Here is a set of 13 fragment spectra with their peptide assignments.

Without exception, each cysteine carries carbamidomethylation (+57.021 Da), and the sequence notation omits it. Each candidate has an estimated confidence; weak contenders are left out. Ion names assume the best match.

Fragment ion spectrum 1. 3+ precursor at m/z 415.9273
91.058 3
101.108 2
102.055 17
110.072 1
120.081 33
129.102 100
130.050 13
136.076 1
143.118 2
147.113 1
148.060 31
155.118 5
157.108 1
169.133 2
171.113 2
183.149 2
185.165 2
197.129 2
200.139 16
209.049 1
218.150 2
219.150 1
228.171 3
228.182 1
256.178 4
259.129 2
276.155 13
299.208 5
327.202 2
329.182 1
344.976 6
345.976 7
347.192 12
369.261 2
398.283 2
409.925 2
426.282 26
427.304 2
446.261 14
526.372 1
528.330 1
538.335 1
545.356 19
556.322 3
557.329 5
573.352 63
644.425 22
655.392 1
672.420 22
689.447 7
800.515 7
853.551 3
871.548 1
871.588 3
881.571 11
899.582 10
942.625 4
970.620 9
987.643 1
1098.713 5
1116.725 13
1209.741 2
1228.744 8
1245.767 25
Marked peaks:
ion	m/z
y1	148.060
y2	276.155
y3	347.192
y4	446.261
b2	256.178
b3	369.261
b4	426.282
b5	573.352
b6	672.420
b7	800.515
b8	899.582
b9	970.620
b10	1098.713
y1-H2O	130.050
y2-NH3	259.129
y3-H2O	329.182
y5-NH3	557.329
b2-NH3++	120.081
b5-NH3	556.322
b6-NH3	655.392
b8-H2O	881.571
a2	228.182
a5	545.356
a6	644.425
a8	871.588
a9	942.625
prec-H2O+++	409.925
prec	1245.767
internal LG-CO	143.118
internal LG	171.113
internal AK	200.139
internal VK	228.171
internal KVA	299.208
internal KVAK	427.304
immonium K	101.108
immonium E	102.055
Leading candidate: RVLGFVKVAKE
Posterior probability: 99%
Chemical formula: C58H100N16O14; Monoisotopic mass: 1244.7605 Da; Cleavages seen: 9 of 10; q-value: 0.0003; Protein: 4-trimethylaminobutyraldehyde dehydrogenase (ALDH9A1, P49189); Organism: Homo sapiens

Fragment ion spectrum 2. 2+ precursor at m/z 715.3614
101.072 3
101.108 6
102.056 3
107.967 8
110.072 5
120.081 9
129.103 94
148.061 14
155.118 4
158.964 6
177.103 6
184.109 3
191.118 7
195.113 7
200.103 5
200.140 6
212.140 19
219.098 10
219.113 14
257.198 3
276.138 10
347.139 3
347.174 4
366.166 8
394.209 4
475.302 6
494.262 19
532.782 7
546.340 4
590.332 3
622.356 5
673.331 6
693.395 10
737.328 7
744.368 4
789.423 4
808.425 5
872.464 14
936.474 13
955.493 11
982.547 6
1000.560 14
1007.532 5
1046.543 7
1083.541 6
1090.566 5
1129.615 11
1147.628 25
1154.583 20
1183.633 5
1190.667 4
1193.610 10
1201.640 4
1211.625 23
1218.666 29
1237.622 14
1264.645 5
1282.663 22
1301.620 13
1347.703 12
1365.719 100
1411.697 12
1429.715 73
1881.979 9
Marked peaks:
ion	m/z
y1	148.061
y2	219.098
y3	366.166
y4	494.262
y5	622.356
y6	693.395
y7	808.425
y8	955.493
y9	1083.541
y10	1154.583
y11	1301.620
b2	276.138
b3	347.174
b6	737.328
b9++	532.782
b10	1211.625
b11	1282.663
y11-CH4SO	1237.622
b2-CH4SO	212.140
b6-CH4SO	673.331
b7-CH4SO	744.368
b8-CH4SO	872.464
b9-CH4SO	1000.560
b9-H2O	1046.543
b10-CH4SO	1147.628
b10-H2O	1193.610
b11-CH4SO	1218.666
b11-H2O	1264.645
a1	101.108
a10	1183.633
prec	1429.715
internal M[+15.9949]AQ	347.139
internal AKKF	475.302
immonium Q	101.072
immonium E	102.056
immonium F	120.081
Leading candidate: KM[+15.9949]AQFDAKKFAE
Posterior probability: 99%
Chemical formula: C64H100N16O19S; Monoisotopic mass: 1428.7071 Da; Cleavages seen: 11 of 11; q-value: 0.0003; Protein: Elongation factor 1-gamma (EEF1G, P26641); Organism: Homo sapiens

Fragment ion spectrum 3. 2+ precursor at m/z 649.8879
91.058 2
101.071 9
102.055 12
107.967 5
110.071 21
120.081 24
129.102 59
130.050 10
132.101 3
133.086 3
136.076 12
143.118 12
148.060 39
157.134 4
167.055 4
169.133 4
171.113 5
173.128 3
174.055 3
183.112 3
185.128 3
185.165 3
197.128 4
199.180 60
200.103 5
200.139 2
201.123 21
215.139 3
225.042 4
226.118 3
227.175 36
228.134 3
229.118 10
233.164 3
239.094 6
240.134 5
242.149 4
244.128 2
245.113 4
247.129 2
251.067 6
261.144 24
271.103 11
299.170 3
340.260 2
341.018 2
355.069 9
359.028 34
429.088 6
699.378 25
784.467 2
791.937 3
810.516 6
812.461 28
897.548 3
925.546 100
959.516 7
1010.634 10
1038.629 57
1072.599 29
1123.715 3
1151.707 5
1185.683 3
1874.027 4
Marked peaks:
ion	m/z
y1	148.060
y2	261.144
y8	959.516
y9	1072.599
y10	1185.683
b2	227.175
b3	340.260
b7	810.516
b8	925.546
b9	1038.629
b10	1151.707
y1-H2O	130.050
a2	199.180
a8	897.548
a9	1010.634
a10	1123.715
internal LS-CO	173.128
internal LS-H2O	183.112
internal VQ-CO	200.139
internal LS	201.123
internal VQ	228.134
internal DL	229.118
immonium Q	101.071
immonium E	102.055
Leading candidate: IILSRVQDLIE
Posterior probability: 99%
Chemical formula: C58H103N15O18; Monoisotopic mass: 1297.7606 Da; Cleavages seen: 7 of 10; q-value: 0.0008; Protein: Gem-associated protein 6 (GEMIN6, Q8WXD5); Organism: Homo sapiens

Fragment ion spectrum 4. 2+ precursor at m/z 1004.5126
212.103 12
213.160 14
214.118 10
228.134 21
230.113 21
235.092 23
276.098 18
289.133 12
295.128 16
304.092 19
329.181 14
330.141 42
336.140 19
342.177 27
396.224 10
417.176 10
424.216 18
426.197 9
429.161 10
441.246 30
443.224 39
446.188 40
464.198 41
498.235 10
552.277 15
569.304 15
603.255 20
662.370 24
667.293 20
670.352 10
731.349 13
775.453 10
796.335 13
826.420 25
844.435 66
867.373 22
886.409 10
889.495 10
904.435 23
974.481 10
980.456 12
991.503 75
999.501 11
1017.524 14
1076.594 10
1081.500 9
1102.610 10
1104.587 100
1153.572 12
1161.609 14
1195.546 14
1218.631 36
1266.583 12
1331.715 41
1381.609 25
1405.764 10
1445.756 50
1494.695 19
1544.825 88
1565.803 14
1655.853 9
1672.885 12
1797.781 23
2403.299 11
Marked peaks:
ion	m/z
y2	235.092
y3	336.140
y4	464.198
y9	904.435
y10	1017.524
y13	1405.764
y14	1565.803
b3	330.141
b4	443.224
b5	603.255
b6	731.349
b7	844.435
b8	991.503
b9	1104.587
b10	1161.609
b11	1218.631
b12	1331.715
b13	1445.756
b14	1544.825
b15	1672.885
y4-H2O	446.188
y10-H2O	999.501
b4-NH3	426.197
b7-H2O	826.420
b8-NH3	974.481
b15-NH3	1655.853
a9	1076.594
internal QT-H2O	212.103
internal NV	214.118
internal LN	228.134
internal QT	230.113
internal CK	289.133
internal SQL	329.181
internal NVQ	342.177
Leading candidate: NSQLCKLFIGGLNVQTSE
Posterior probability: 99%
Chemical formula: C86H142N24O29S; Monoisotopic mass: 2007.0095 Da; Cleavages seen: 14 of 17; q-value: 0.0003; Protein: Heterogeneous nuclear ribonucleoprotein A0 (HNRNPA0, Q13151); Organism: Homo sapiens

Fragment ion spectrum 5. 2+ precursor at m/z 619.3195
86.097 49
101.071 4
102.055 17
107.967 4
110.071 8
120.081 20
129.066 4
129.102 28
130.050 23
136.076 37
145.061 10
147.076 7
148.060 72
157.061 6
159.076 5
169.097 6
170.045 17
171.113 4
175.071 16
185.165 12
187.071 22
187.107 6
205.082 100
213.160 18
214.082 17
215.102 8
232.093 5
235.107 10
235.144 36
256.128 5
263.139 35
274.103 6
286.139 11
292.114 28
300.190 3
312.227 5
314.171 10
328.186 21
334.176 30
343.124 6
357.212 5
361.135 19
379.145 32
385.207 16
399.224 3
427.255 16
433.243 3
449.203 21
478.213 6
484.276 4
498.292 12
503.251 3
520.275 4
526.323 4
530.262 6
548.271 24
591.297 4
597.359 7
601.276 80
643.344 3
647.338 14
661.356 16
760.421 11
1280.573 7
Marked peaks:
ion	m/z
y1	148.060
y2	205.082
y3	292.114
y4	379.145
y5	478.213
y6	591.297
b2	263.139
b3	334.176
b4	433.243
b5	548.271
b6	647.338
b7	760.421
y1-H2O	130.050
y2-H2O	187.071
y3-H2O	274.103
y4-H2O	361.135
b5-H2O	530.262
a2	235.144
a5	520.275
internal SG	145.061
internal SS-CO	147.076
internal SS-H2O	157.061
internal VS-H2O	169.097
internal AV	171.113
internal SS	175.071
internal VL-CO	185.165
internal VS	187.107
internal VL	213.160
internal SSG-H2O	214.082
internal VD	215.102
internal SSG	232.093
internal YA	235.107
internal AVD	286.139
internal LVS	300.190
internal VLV	312.227
internal VDV	314.171
internal DVL	328.186
internal AVDV	385.207
internal VDVL	427.255
internal YAVD	449.203
immonium L/I	86.097
immonium E	102.055
immonium Y	136.076
Leading candidate: VYAVDVLVSSGE
Posterior probability: 99%
Chemical formula: C55H88N12O20; Monoisotopic mass: 1236.6238 Da; Cleavages seen: 10 of 11; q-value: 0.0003; Protein: Proliferation-associated protein 2G4 (PA2G4, Q9UQ80); Organism: Homo sapiens

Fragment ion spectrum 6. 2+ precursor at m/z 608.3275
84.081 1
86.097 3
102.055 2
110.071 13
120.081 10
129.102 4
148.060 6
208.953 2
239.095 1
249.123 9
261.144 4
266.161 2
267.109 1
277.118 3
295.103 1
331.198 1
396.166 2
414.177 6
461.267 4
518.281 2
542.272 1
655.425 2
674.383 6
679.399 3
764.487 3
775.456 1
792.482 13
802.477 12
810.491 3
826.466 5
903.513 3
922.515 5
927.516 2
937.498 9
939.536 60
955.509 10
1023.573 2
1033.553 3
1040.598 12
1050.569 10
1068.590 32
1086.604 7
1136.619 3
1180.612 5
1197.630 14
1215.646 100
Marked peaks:
ion	m/z
y1	148.060
y2	261.144
y4	518.281
y5	674.383
y6	802.477
y7	939.536
b2	277.118
b3	414.177
b4	542.272
b6	826.466
b7	955.509
b8	1068.590
y7-NH3	922.515
y7-H2O++	461.267
b3-H2O	396.166
b7-H2O	937.498
a2	249.123
a7	927.516
a8	1040.598
prec	1215.646
internal HK	266.161
internal EH	267.109
immonium K-NH3	84.081
immonium L/I	86.097
immonium E	102.055
immonium H	110.071
immonium F	120.081
Leading candidate: FEHKRKELE
Posterior probability: 99%
Chemical formula: C54H86N16O16; Monoisotopic mass: 1214.6408 Da; Cleavages seen: 7 of 8; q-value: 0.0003; Protein: Heat shock 70 kDa protein 1A (HSPA1A, P0DMV8); Organism: Homo sapiens

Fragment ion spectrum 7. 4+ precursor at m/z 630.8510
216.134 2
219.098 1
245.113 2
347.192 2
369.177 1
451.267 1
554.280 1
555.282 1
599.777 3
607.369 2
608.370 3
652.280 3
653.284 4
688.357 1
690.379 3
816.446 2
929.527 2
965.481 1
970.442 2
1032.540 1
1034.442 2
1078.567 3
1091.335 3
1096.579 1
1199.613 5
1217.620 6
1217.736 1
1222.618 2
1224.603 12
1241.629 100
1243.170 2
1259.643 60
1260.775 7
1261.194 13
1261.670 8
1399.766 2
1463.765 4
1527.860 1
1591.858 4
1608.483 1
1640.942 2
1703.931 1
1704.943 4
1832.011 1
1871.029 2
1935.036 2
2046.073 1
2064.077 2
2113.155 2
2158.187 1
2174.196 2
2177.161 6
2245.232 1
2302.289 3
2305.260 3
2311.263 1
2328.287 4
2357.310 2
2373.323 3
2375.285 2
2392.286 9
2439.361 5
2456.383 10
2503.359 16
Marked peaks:
ion	m/z
y2	219.098
y3	347.192
y6	690.379
y12	1463.765
y13	1591.858
y14	1704.943
y16	1935.036
y17	2064.077
y17++	1032.540
y18	2177.161
y19	2305.260
y20	2392.286
b2	216.134
b7	816.446
b8	929.527
b18	2174.196
b19	2302.289
b20	2373.323
y12-CH4SO	1399.766
y13-CH4SO	1527.860
y14-CH4SO	1640.942
y16-CH4SO	1871.029
y18-CH4SO	2113.155
y20-CH4SO	2328.287
Leading candidate: KSKIETEIKNKM[+15.9949]QQKSQKKAE
Posterior probability: 99%
Chemical formula: C106H190N32O36S; Monoisotopic mass: 2519.3741 Da; Cleavages seen: 12 of 20; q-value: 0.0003; Protein: Calcyclin-binding protein (CACYBP, Q9HB71); Organism: Homo sapiens

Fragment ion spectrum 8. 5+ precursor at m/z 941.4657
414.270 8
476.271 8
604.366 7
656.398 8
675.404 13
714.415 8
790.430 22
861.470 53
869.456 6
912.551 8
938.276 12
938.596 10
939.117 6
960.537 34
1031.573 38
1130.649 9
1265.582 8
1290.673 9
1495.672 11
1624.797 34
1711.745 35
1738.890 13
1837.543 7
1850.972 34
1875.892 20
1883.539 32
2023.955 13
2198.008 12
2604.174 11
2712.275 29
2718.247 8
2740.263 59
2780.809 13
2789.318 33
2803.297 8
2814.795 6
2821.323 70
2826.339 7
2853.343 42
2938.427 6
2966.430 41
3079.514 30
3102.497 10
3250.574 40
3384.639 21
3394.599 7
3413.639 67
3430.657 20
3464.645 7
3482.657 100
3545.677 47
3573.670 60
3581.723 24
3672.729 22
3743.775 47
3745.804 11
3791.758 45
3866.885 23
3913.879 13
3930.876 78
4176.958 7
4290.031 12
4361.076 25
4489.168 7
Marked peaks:
ion	m/z
y4	476.271
y5	604.366
y6	675.404
y7	790.430
y8	861.470
y9	960.537
y10	1031.573
y11	1130.649
y12	1290.673
y15	1624.797
y17	1850.972
y26	3102.497
y29	3464.645
y32	3791.758
y35	4176.958
y36	4290.031
y37	4361.076
y38	4489.168
b4	414.270
b6	656.398
b8	912.551
b22	2740.263
b23	2853.343
b24	2966.430
b25	3079.514
b27	3250.574
b28	3413.639
b29	3573.670
b30	3672.729
b31	3743.775
b33	3913.879
a22	2712.275
a24	2938.427
a29	3545.677
Leading candidate: LTKALEQKPDDAQYYCQRAYCHILLGNYCVAVADAKKSLE
Posterior probability: 99%
Chemical formula: C206H324N56O64S3; Monoisotopic mass: 4702.2982 Da; Cleavages seen: 22 of 39; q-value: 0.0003; Protein: Protein SGT1 homolog (SUGT1, Q9Y2Z0); Organism: Homo sapiens

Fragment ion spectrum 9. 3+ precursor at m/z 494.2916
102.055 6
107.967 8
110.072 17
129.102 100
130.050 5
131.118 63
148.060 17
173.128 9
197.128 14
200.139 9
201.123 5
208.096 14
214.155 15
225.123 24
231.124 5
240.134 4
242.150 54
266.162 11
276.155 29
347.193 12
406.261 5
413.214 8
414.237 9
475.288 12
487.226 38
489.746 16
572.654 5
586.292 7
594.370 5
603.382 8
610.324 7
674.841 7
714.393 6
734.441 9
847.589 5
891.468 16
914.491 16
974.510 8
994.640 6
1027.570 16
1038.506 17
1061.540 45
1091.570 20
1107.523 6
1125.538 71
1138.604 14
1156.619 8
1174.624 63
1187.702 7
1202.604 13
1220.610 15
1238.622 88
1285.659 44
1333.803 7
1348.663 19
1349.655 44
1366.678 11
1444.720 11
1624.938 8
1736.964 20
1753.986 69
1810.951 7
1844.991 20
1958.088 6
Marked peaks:
ion	m/z
y1	148.060
y2	276.155
y3	413.214
y8	994.640
b5	487.226
b6	586.292
b7	714.393
b8++	414.237
b12	1333.803
y1-H2O	130.050
b11-H2O	1187.702
immonium E	102.055
immonium H	110.072
Leading candidate: RGTGDVKLLKHKE
Posterior probability: 90%
Chemical formula: C64H113N21O19; Monoisotopic mass: 1479.8522 Da; Cleavages seen: 7 of 12; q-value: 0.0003; Protein: Ran-specific GTPase-activating protein (RANBP1, P43487); Organism: Homo sapiens

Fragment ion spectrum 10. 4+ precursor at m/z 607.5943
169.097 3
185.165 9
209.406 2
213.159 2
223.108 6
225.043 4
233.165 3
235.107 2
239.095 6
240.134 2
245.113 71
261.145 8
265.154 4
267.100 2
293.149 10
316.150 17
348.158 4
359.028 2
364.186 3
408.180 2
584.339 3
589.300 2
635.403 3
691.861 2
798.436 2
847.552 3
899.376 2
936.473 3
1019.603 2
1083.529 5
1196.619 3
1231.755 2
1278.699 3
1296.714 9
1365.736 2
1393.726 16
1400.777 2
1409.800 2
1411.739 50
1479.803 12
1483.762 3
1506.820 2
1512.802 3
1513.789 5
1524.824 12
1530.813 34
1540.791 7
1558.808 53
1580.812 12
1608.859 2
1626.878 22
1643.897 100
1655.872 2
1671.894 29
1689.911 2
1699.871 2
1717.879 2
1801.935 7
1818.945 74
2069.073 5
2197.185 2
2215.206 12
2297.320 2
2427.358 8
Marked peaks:
ion	m/z
y9	1083.529
y10	1196.619
y12++	691.861
y13	1483.762
y14	1580.812
y15	1717.879
y19	2215.206
b2	213.159
b7	847.552
b11	1231.755
y4-H2O++	245.113
y15-H2O	1699.871
y19-H2O	2197.185
a2	185.165
prec	2427.358
Leading candidate: LVKQKIHPTSVISGYRLACKE
Posterior probability: 90%
Chemical formula: C108H183N31O30S; Monoisotopic mass: 2426.3468 Da; Cleavages seen: 7 of 20; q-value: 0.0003; Protein: T-complex protein 1 subunit alpha (TCP1, P17987); Organism: Homo sapiens

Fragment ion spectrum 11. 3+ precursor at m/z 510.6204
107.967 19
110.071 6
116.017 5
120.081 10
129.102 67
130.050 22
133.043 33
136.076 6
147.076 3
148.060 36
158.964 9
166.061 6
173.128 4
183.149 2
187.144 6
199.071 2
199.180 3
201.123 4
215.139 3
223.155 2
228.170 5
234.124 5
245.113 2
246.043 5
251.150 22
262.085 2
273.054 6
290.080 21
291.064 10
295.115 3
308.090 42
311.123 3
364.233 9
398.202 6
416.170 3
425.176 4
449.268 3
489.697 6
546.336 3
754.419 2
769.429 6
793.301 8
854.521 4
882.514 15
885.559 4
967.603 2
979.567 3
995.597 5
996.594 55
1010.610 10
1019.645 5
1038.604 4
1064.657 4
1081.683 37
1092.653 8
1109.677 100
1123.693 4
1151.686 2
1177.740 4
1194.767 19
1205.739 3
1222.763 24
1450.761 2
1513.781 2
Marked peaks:
ion	m/z
y1	148.060
y2	308.090
b2	228.170
b9	996.594
b10	1109.677
b11	1222.763
y1-H2O	130.050
y2-H2O	290.080
b9-NH3	979.567
b10-NH3	1092.653
b10-H2O++	546.336
b11-NH3	1205.739
a10	1081.683
a11	1194.767
immonium C(cam)	133.043
Leading candidate: VKKGDRIAQLICE
Posterior probability: 90%
Chemical formula: C65H116N20O20S; Monoisotopic mass: 1528.8395 Da; Cleavages seen: 5 of 12; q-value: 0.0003; Protein: Deoxyuridine 5'-triphosphate nucleotidohydrolase, mitochondrial (DUT, P33316); Organism: Homo sapiens

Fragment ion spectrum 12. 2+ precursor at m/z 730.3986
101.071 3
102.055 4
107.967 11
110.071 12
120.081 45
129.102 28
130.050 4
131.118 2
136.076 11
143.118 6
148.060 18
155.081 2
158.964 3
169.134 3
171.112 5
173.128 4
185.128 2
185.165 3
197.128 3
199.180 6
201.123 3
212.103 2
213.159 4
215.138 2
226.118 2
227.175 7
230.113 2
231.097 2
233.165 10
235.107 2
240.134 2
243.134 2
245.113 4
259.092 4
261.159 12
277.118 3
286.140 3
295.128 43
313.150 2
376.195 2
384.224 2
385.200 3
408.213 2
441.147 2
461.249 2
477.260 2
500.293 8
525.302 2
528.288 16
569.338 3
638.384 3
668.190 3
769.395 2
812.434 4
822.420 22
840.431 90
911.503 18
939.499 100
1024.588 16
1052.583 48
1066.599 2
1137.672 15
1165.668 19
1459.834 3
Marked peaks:
ion	m/z
y1	148.060
y2	295.128
y3	408.213
b6	528.288
b9	769.395
b9++	385.200
b10	840.431
b11	939.499
b12	1052.583
b13	1165.668
y1-H2O	130.050
y2-H2O	277.118
b9-H2O++	376.195
b10-H2O	822.420
b11-H2O++	461.249
a6	500.293
a10	812.434
a11	911.503
a12	1024.588
a13	1137.672
internal AV-CO	143.118
internal PG	155.081
internal VP-CO	169.134
internal AV	171.112
internal VL-CO	185.165
internal VP	197.128
internal LL-CO	199.180
internal VL	213.159
internal LL	227.175
internal LF-CO	233.165
internal LF	261.159
internal PGSA	313.150
internal PGSAVL	525.302
immonium E	102.055
immonium F	120.081
Leading candidate: SGARGVPGSAVLLFE
Posterior probability: 99%
Chemical formula: C65H106N18O20; Monoisotopic mass: 1458.7831 Da; Cleavages seen: 7 of 14; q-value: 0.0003; Protein: Peptidyl-prolyl cis-trans isomerase FKBP10 (FKBP10, Q96AY3); Organism: Homo sapiens

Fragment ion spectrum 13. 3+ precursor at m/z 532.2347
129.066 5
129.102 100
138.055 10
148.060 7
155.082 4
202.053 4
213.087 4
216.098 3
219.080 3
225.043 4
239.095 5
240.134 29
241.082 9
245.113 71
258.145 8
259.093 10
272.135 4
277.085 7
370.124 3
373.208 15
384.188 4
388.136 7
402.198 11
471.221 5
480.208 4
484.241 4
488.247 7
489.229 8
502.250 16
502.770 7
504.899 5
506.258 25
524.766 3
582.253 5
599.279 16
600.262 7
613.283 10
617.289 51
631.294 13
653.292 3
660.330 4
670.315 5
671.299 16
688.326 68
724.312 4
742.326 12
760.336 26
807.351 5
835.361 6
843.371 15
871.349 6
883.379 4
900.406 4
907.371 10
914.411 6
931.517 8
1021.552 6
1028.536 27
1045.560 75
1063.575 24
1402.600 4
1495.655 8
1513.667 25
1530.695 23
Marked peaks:
ion	m/z
y1	148.060
y2	245.113
y3	373.208
y4	502.250
y5	631.294
y6	760.336
y7	907.371
b4	402.198
b5	489.229
b6	617.289
b7	688.326
b8	835.361
y4-H2O	484.241
y5-H2O	613.283
y6-H2O	742.326
y7-CH4SO	843.371
y8-CH4SO	914.411
y13-CH4SO	1402.600
b4-H2O	384.188
b5-H2O	471.221
b6-H2O	599.279
b6-NH3	600.262
b7-H2O	670.315
b7-NH3	671.299
b9-CH4SO	900.406
a7	660.330
internal SQ	216.098
internal AM[+15.9949]	219.080
internal EK-H2O	240.134
internal EE-H2O	241.082
internal EK	258.145
internal EE	259.093
internal M[+15.9949]E	277.085
internal EEE-H2O	370.124
internal EEE	388.136
Leading candidate: KGTDSQAM[+15.9949]EEEKPE
Posterior probability: 99%
Chemical formula: C63H103N17O29S; Monoisotopic mass: 1593.6828 Da; Cleavages seen: 10 of 13; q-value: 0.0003; Protein: Peptidyl-prolyl cis-trans isomerase FKBP5 (FKBP5, Q13451); Organism: Homo sapiens

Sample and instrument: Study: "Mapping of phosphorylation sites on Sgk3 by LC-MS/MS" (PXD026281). Species: Homo sapiens. The study maps phosphorylation sites on recombinant human Sgk3 kinase purified from two expression hosts, insect Sf9 cells and human HEK 293T cells, to check stimulation loop, turn motif and hydrophobic motif phosphorylation. Each purified protein was digested with GluC and analysed by LC-MS/MS. The sample: strain: HEK 293T cells (expression host); material: purified recombinant Sgk3 protein; extract: GluC digest. The protease here was Glu-C. The mass spectrometer was Q Exactive. Fragment m/z values are singly charged equivalents where a charge could be assigned, and as recorded otherwise.